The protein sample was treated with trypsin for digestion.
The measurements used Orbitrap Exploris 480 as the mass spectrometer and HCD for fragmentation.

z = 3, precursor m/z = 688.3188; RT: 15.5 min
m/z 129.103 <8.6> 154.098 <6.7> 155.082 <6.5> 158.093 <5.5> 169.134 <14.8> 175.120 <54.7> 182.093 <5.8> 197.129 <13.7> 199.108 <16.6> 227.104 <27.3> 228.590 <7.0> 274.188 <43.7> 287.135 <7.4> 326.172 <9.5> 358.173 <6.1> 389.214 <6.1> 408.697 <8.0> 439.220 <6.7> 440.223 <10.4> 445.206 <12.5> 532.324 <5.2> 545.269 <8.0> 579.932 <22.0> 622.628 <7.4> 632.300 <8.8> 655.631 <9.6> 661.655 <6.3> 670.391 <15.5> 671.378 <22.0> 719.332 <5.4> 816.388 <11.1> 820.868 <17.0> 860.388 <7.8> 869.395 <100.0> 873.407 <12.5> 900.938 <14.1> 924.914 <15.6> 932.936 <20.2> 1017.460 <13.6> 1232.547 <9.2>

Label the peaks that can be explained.
175.120: y1 +R, 545.269: y5, 632.300: y6 +S, 719.332: y7 +S, 816.388: y8 +P, 408.697: y8²⁺, 873.407: y9 +G, 1017.460: y11 +GS, 1232.547: y13 +SQ, 820.868: y17²⁺, 869.395: y18²⁺ +P, 579.932: y18³⁺, 197.129: b2 +VP, 326.172: b3 +E, 158.093: y1-NH3, 287.135: y2-NH3, 860.388: y18-H2O²⁺, 924.914: y19-H2O²⁺, 169.134: a2, 155.082: internal-GP, 199.108: internal-PE-CO, 227.104: internal-PE

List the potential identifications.
VPEPPSSHSQGSGPSSGSPER
Estimated confidence: near certain
Alternatives: none